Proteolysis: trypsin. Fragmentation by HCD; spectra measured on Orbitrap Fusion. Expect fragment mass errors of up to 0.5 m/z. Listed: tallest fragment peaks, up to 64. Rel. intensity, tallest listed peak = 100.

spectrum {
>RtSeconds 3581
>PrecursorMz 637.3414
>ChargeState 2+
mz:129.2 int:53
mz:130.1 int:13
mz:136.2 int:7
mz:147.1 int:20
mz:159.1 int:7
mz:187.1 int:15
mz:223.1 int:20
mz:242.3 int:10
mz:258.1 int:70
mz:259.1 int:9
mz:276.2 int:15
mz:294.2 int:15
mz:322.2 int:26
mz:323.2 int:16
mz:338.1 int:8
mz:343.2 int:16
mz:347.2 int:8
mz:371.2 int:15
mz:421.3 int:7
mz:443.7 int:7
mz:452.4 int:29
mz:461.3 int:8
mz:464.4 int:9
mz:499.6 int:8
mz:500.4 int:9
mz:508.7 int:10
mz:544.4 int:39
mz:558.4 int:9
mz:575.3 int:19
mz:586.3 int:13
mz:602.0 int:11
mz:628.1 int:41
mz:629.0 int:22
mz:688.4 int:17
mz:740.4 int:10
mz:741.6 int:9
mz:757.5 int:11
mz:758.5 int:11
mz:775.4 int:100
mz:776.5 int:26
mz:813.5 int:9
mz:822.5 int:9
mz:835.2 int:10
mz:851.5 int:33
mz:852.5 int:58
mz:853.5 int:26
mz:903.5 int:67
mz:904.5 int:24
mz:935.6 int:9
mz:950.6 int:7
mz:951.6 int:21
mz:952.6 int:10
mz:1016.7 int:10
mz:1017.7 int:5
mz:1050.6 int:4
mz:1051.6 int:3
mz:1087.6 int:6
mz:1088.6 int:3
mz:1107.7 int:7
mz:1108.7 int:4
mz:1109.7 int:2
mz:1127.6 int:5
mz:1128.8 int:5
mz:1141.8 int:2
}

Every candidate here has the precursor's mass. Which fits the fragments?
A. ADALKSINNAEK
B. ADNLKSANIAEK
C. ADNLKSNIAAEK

Result: A, ADALKSINNAEK. Number of matched b and y ions: 22 for A, 12 for B and 12 for C.

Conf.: 99%
Explained peaks:
y7+	775.4
b3+	258.1
y8+	903.5
y1-H2O+	129.2
p-H2O++	628.1
y10++	544.4
y8++	452.4
y7+ isotope	776.5
y8+ isotope	904.5
y1+	147.1
y5+	575.3
y6+	688.4
a4+	343.2
b2+	187.1
y2+	276.2
b4+	371.2
b6+	586.3
y11++	602.0
y9+	1016.7
y9++	508.7
b8+	813.5
b9++	464.4
y3+	347.2
y4+	461.3
a2+	159.1
y10+	1087.6
b11+	1127.6
y9+ isotope	1017.7
y10+ isotope	1088.6